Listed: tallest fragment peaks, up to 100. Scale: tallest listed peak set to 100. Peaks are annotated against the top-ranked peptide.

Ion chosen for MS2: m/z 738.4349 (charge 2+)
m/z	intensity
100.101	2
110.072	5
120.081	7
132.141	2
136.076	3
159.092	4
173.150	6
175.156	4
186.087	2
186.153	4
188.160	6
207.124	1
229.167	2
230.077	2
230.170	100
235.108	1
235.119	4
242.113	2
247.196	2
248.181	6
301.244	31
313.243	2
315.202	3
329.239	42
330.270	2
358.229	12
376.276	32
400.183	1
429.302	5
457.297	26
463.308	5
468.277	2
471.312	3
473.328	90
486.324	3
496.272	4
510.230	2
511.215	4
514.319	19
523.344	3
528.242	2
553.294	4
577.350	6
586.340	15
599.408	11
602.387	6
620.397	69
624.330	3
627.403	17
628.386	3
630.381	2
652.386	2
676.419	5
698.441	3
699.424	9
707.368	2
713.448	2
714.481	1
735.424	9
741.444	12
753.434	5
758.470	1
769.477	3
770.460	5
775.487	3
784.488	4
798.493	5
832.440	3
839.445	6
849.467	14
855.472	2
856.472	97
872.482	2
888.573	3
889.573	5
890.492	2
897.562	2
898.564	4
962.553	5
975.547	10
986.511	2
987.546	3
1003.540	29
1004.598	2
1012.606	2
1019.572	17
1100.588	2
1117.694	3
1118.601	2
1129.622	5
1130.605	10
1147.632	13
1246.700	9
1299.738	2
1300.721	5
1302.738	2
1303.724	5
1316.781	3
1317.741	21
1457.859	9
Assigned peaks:
  376.276 y1
  473.328 y2
  620.397 y3
  735.424 y4
  849.467 y5
  962.553 y6
  1019.572 y7
  1147.632 y8
  329.239 b1
  457.297 b2
  514.319 b3
  627.403 b4
  741.444 b5
  856.472 b6
  1003.540 b7
  1100.588 b8
  602.387 y3-H2O
  832.440 y5-NH3
  1129.622 y8-H2O
  1130.605 y8-NH3
  839.445 b6-NH3
  986.511 b7-NH3
  301.244 a1
  429.302 a2
  486.324 a3
  599.408 a4
  713.448 a5
  975.547 a7
  186.087 int(QG)
  230.077 int(ND)
  400.183 int(GLND)
  120.081 imm F
  230.170 whole tag
ID: (tmt)-VQGLNDFPK(tmt) (confidence 99%)
Calculated monoisotopic mass: 1474.8550 Da | Precursor error: +0.2 ppm | Matched intensity: 72% | Bond coverage: 8 of 8 | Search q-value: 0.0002 | Order not fixed by the main ion series: none

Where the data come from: Sample organism: Staphylococcus aureus. Cells or lysate treated with ticagrelor doses, heated across a temperature range; soluble protein collected, processed by modified SP3, trypsin-digested, TMT-labelled, analysed by shotgun LC-MS/MS on a Q Exactive Orbitrap. Experimental condition: tmt mix: ticagrelor doses and temperatures (2D thermal proteome profiling). Protease for the digest: trypsin. The peptides were measured on Q Exactive.